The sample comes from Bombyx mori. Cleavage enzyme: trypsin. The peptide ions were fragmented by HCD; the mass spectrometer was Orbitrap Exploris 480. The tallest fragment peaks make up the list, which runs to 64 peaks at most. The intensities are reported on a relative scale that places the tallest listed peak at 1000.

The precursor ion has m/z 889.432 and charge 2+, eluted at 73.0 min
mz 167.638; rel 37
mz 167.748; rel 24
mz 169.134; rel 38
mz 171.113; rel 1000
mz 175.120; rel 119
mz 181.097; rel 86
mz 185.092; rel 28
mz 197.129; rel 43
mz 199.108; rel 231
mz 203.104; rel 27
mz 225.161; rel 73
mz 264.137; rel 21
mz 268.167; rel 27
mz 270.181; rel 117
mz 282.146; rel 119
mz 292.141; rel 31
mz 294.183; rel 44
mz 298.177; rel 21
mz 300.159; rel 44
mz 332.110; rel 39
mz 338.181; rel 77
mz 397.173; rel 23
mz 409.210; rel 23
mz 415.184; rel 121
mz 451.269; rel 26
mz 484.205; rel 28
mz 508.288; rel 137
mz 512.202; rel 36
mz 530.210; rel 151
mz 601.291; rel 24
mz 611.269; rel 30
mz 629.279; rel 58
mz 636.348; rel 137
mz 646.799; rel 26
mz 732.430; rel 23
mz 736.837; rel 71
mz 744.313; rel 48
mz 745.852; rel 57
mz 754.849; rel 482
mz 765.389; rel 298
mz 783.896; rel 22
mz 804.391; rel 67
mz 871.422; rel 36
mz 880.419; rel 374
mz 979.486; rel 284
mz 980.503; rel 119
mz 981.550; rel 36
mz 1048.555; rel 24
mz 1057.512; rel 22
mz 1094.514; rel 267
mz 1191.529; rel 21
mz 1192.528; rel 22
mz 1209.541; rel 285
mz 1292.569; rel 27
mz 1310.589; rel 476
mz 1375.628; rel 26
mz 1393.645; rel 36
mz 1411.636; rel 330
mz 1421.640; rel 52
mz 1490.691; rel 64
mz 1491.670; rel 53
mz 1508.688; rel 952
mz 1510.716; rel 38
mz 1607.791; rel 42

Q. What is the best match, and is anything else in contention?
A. AVVPTTDDVDEQGLYR (0.99)

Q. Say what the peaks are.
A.
| m/z | ion |
|---|---|
| 169.134 | int. VP-CO |
| 171.113 | b2 |
| 175.120 | y1 |
| 181.097 | int. PT-H2O |
| 185.092 | int. TT-H2O |
| 197.129 | int. VP |
| 199.108 | int. PT |
| 203.104 | int. TT |
| 270.181 | b3 |
| 282.146 | int. PTT-H2O |
| 298.177 | int. VPT |
| 300.159 | int. PTT |
| 332.110 | int. TDD |
| 338.181 | y2 |
| 415.184 | int. PTTD |
| 451.269 | y3 |
| 508.288 | y4 |
| 530.210 | int. PTTDD |
| 629.279 | int. PTTDDV |
| 636.348 | y5 |
| 646.799 | y11-H2O++ |
| 754.849 | y13++ |
| 765.389 | y6 |
| 880.419 | y7 |
| 979.486 | y8 |
| 1094.514 | y9 |
| 1191.529 | y10-H2O |
| 1192.528 | y10-H2O M+1 |
| 1209.541 | y10 |
| 1292.569 | y11-H2O |
| 1310.589 | y11 |
| 1411.636 | y12 |
| 1490.691 | y13-H2O |
| 1491.670 | y13-NH3 |
| 1508.688 | y13 |

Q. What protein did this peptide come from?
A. Sulfhydryl oxidase (A0A8R2R4L4), residues 20 to 35 (other genes whose proteins hold it: 2).